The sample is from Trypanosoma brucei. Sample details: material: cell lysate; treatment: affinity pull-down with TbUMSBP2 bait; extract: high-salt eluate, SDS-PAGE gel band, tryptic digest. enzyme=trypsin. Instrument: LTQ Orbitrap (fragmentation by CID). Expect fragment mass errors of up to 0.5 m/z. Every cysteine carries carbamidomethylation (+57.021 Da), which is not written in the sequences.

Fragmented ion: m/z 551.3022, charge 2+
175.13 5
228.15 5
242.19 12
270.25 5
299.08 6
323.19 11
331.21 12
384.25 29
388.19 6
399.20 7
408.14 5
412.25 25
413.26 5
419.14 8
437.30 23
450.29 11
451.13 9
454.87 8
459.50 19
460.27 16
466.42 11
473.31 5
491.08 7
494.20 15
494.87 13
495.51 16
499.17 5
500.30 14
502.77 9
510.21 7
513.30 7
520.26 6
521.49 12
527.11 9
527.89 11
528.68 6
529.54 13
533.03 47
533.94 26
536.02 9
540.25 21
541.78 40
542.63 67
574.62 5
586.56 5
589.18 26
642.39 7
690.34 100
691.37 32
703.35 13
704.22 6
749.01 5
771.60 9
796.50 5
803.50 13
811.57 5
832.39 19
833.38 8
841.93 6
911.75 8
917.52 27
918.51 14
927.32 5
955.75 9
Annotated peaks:
ion	m/z
y1 +R	175.13
y3 +GV	331.21
y4 +E	460.27
y5 +E	589.18
y6 +T	690.34
y7 +I	803.50
y8 +N	917.52
y8++	459.50
y9++ +A	494.87
b3 +LAN	299.08
b4 +I	412.25
b5 +T	513.30
b6 +E	642.39
a4	384.25
prec-H2O++	542.63
b4 isotope	413.26
y6 isotope	691.37
y8 isotope	918.51
Ranked matches:
  LANITEEGVR: 0.99
Calculated monoisotopic mass: 1100.5826 Da; Precursor mass error: +6.6 ppm; Cleavages seen: 8 of 9; Protein: Queuine tRNA-ribosyltransferase, putative (Tb06.5F5.910, Q583M1); Residues: 95-104; Taxon: Trypanosoma brucei; Stretches of unproven order: G8-V9